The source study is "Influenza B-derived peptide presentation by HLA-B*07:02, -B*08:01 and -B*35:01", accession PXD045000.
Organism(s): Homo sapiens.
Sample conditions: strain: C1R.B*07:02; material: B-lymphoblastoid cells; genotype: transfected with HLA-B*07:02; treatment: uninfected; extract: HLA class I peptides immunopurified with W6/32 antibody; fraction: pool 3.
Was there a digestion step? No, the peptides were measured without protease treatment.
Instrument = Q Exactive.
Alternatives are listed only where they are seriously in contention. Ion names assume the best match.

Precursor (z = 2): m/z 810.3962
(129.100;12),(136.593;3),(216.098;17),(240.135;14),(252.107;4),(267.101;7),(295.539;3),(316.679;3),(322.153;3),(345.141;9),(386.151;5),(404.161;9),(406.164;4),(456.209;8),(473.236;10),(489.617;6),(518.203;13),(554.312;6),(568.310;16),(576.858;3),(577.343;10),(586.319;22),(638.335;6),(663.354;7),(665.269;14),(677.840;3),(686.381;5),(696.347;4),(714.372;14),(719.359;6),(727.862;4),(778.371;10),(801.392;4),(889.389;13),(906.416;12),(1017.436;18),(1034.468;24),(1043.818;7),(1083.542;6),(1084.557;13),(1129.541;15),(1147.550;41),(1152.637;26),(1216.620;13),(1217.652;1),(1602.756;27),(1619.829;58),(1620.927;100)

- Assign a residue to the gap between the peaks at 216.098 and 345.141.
  The step is 129.043; glutamate (E) has residue mass 129.043 and matches it.

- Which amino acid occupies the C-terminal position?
  M = methionine.

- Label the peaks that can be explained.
    267.101 y2 +TM(+15.99)
  404.161 y3 +H
  518.203 y4 +N
  665.269 y5 +F
  778.371 y6 +L
  906.416 y7 +Q
  1034.468 y8 +Q
  1147.550 y9 +L
  638.335 y10++ +K
  216.098 b2 +TN
  345.141 b3 +E
  473.236 b4 +K
  586.319 b5 +L
  714.372 b6 +Q
  1216.620 b10
  727.862 b12++ +HT
  386.151 y3-H2O
  889.389 y7-NH3
  1017.436 y8-NH3
  1129.541 y9-H2O
  456.209 b4-NH3
  568.310 b5-H2O
  1084.557 b9-H2O
  719.359 b12-NH3++
  686.381 a6
  801.392 prec-H2O++
  252.107 int. NH

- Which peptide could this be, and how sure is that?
  TNEKLQQLFNHTM(+15.99)
Confidence in the match: 0.99

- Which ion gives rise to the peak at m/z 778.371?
  Peak m/z 778.371 -> y6: the last 6 residues (LFNHTM), charge 1+.

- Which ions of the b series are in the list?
  b2, b3, b4, b5, b6, b10 and b12.

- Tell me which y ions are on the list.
  y2, y3, y4, y5, y6, y7, y8, y9 and y10.